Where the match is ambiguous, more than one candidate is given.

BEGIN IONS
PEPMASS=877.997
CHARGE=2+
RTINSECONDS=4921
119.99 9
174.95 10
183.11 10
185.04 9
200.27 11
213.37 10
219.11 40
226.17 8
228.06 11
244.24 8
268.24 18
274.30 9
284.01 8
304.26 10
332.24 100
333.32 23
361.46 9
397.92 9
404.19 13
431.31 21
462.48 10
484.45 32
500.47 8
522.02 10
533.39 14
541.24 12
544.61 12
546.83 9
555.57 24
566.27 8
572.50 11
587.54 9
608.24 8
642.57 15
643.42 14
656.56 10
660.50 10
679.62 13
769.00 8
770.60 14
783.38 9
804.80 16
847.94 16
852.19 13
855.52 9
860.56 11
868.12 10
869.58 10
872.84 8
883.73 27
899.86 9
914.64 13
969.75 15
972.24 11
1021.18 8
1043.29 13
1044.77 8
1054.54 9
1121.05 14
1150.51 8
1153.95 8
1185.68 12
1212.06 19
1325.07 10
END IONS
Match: M(+15.99)AIVLDNVIQSAPVIR
Assignment confidence: very strong, 99%
Alternatives: n/a
Molecular formula: C77H135N21O23S; Explained intensity: 40%; From protein: Protein translocase subunit SecD (secD, A0A1S1P3C0); Protein's organism: Methylorubrum extorquens; Residues the ladder does not order: D6-V8, P13-R16
Ions assigned: 332.24 is b3 | 219.11 is b2 | 484.45 is y4 | 883.73 is y8 | 555.57 is y5 | 431.31 is b4 | 1212.06 is y11 | 804.80 is y15++ | 642.57 is y6 | 770.60 is y7 | 544.61 is b5 | 1325.07 is y12 | 304.26 is a3 | 855.52 is b8-NH3 | 769.00 is y14++

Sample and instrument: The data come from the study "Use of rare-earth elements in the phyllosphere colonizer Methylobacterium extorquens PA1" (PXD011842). The sample under study is from Methylorubrum extorquens PA1. Recorded for this sample: strain: PA1; material: bacterial cells. Protease: trypsin. Instrument and fragmentation method: Orbitrap Fusion, HCD. Fragment m/z values are accurate only to about 0.5.